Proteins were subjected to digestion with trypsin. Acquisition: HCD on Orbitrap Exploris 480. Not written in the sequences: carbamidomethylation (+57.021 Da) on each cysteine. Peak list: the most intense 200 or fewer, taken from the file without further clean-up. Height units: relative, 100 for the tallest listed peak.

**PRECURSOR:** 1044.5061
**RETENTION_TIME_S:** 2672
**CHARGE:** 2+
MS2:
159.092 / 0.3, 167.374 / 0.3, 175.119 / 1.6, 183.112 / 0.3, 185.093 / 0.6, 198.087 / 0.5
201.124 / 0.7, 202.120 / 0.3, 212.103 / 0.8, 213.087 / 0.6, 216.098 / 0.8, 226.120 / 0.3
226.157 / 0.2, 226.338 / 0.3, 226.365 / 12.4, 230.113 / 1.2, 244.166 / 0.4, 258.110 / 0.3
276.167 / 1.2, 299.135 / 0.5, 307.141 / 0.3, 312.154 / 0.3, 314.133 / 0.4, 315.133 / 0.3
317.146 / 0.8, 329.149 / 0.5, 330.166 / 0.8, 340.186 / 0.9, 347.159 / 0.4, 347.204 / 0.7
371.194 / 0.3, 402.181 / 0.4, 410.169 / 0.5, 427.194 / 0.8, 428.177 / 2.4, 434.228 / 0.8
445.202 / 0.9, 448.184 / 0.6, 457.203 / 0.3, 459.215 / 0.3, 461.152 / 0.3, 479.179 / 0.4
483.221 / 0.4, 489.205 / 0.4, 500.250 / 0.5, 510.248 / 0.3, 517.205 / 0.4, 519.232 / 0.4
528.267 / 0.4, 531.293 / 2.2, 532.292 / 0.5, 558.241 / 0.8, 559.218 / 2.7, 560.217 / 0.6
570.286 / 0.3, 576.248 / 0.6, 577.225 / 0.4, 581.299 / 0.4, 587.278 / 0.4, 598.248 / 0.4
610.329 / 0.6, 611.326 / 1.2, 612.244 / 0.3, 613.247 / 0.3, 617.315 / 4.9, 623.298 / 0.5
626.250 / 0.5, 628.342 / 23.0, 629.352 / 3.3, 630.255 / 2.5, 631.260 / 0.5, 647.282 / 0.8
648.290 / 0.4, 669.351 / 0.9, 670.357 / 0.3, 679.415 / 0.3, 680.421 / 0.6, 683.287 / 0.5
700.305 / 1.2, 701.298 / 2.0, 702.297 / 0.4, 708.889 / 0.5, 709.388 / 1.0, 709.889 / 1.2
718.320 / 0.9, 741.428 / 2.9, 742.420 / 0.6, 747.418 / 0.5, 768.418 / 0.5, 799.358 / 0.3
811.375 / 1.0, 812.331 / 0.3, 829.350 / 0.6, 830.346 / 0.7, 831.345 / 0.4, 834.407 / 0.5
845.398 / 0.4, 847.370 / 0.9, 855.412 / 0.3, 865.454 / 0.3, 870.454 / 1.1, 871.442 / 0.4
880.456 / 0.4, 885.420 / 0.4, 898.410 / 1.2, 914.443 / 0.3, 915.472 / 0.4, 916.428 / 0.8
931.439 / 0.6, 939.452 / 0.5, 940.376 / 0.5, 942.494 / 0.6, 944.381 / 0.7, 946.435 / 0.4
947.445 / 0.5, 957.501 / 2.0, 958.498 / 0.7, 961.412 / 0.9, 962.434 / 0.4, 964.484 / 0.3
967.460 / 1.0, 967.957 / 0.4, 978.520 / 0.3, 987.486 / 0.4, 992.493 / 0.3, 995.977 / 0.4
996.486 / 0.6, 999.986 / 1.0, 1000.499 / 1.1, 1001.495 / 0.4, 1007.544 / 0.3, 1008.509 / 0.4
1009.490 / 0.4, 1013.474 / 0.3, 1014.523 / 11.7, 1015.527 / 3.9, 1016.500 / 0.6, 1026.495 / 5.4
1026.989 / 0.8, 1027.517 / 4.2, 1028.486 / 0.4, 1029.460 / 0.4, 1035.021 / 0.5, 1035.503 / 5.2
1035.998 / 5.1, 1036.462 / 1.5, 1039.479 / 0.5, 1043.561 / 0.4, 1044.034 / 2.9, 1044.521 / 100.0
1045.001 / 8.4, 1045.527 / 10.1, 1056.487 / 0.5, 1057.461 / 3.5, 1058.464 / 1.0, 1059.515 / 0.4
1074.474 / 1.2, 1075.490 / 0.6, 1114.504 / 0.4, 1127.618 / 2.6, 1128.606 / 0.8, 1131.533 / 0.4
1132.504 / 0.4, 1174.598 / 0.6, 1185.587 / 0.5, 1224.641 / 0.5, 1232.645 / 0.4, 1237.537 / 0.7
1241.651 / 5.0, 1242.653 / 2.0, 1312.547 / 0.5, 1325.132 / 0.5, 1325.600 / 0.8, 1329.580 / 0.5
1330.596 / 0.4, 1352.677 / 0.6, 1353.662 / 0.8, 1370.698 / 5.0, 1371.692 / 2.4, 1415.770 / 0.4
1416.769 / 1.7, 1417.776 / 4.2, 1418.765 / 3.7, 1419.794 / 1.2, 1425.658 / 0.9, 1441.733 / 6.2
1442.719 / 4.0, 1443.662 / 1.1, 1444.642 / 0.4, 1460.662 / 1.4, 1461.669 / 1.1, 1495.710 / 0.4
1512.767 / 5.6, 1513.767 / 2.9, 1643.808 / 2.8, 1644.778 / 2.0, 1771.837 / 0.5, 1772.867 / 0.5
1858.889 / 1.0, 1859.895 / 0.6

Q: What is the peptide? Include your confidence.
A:
  QTSQMAAENIGSELPPSATR: firm

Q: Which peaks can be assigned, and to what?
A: y1 = 175.119, int PS = 185.093, int SQ-H2O = 198.087, a2 = 202.120, b2-H2O = 212.103, b2-NH3 = 213.087, int SQ = 216.098, b2 = 230.113, y2 = 276.167, b3-H2O = 299.135, int SEL-H2O = 312.154, int AEN = 315.133, b3 = 317.146, int SEL = 330.166, int ELP = 340.186, y3 = 347.204, int QMAA = 402.181, b4-H2O = 427.194, b4-NH3 = 428.177, b4 = 445.202, int TSQM = 448.184, y5 = 531.293, y5 isotope = 532.292, b5-H2O = 558.241, b5-NH3 = 559.218, b5-NH3 isotope = 560.217, b5 = 576.248, y6-H2O = 610.329, y6-NH3 = 611.326, y6 = 628.342, b6-NH3 = 630.255, b6-NH3 isotope = 631.260, b6 = 647.282, b6 isotope = 648.290, b7-H2O = 700.305, b7-NH3 = 701.298, b7-NH3 isotope = 702.297, b7 = 718.320, y7 = 741.428, b8-H2O = 829.350, b8-NH3 = 830.346, b8-NH3 isotope = 831.345, b8 = 847.370, b9-NH3 = 944.381, y9 = 957.501, y9 isotope = 958.498, b9 = 961.412, y10 = 1014.523, y10 isotope = 1015.527, parent-H2O++ = 1035.503, parent-H2O++ isotope = 1035.998, b10-H2O = 1056.487, b10-NH3 = 1057.461, b10-NH3 isotope = 1058.464, b10 = 1074.474, y11 = 1127.618, y12-NH3 = 1224.641, y12 = 1241.651, y12 isotope = 1242.653, b13-H2O = 1329.580, y13-H2O = 1352.677, y13-NH3 = 1353.662, y13 = 1370.698, y13 isotope = 1371.692, y14 = 1441.733, b14-NH3 = 1443.662, b14 = 1460.662, b14 isotope = 1461.669, y15 = 1512.767, y15 isotope = 1513.767, y16 = 1643.808, y18 = 1858.889, y18 isotope = 1859.895

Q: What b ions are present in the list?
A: b2, b3, b4, b5, b6, b7, b8, b9, b10 and b14.